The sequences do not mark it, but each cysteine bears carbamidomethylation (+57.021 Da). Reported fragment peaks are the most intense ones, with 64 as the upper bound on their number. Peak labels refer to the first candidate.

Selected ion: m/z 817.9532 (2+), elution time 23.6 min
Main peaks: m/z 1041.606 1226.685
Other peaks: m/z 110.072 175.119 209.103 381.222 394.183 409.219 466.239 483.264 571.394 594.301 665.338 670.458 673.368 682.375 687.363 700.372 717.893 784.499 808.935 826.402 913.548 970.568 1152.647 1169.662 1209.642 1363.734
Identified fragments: 1226.685: y12; 1041.606: y10; 970.568: y9; 682.375: y13++; 1169.662: y11; 1363.734: y13; 1209.642: y12-NH3; 1152.647: y11-NH3; 717.893: y14++; 784.499: y7; 381.222: a4; 409.219: b4; 673.368: y13-H2O++; 594.301: b6; 665.338: b7; 571.394: y5; 110.072: imm(H); 466.239: b5; 175.119: y1; 913.548: y8; 670.458: y6; 394.183: int. AHGQ; 209.103: int. AH
Leading candidate: SLAHGQAGENVGLLIR, very strong
Molecular formula: C70H119N23O22; Calculated mass: 1633.8900 Da; Error: +1.1 ppm

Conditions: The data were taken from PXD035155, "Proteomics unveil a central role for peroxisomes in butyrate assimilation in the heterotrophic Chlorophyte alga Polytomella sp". Species: Polytomella sp. SAG 198.80. Recorded for this sample: strain: SAG 198.80; material: cells; medium: HBP medium with butyrate (1 gC/L); time: exponential growth phase. The sample was digested using trypsin. Instrument of acquisition: Q Exactive HF.